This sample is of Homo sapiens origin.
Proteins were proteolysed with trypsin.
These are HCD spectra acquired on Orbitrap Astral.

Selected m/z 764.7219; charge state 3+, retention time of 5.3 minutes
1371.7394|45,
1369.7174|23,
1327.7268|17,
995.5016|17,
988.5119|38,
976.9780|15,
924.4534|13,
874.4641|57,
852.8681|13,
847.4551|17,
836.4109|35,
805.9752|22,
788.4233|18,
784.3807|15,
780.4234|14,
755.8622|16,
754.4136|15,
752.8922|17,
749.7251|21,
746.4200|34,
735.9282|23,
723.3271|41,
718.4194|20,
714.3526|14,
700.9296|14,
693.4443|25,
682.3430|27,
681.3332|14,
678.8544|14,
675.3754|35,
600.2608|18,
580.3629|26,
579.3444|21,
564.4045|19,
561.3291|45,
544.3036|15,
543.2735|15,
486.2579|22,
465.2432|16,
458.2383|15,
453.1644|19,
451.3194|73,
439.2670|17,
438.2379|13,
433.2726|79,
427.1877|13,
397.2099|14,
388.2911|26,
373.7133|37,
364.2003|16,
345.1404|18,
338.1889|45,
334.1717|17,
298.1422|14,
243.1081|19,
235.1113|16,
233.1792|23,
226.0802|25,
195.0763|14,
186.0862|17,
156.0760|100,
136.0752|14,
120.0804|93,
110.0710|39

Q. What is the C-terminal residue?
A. H = histidine.

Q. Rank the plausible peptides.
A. (tmtpro)-QQNAQGGFSSTQDTVVALH
Posterior probability: 99%
Competing matches: none in contention

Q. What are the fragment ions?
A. {"y1": 156.0760, "y4": 439.2670, "y7": 754.4136, "y13(2+)": 681.3332, "b1": 433.2726, "b2": 561.3291, "b3": 675.3754, "b4": 746.4200, "b5": 874.4641, "b7": 988.5119, "b2-17": 544.3036, "a4": 718.4194, "int(QGG)": 243.1081, "int(TQD)": 345.1404, "H immonium": 110.0710, "F immonium": 120.0804}

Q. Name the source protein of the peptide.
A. Pregnancy zone protein (PZP, P20742), residues 1247 to 1265; number of other genes with the same peptide: 1.

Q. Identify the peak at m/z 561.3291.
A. That's b2 at m/z 561.3291, in other words the first 2 residues (QQ), charge 1+.

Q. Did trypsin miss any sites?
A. Missed sites: 0.

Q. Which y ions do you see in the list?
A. y1, y4, y7 and y13.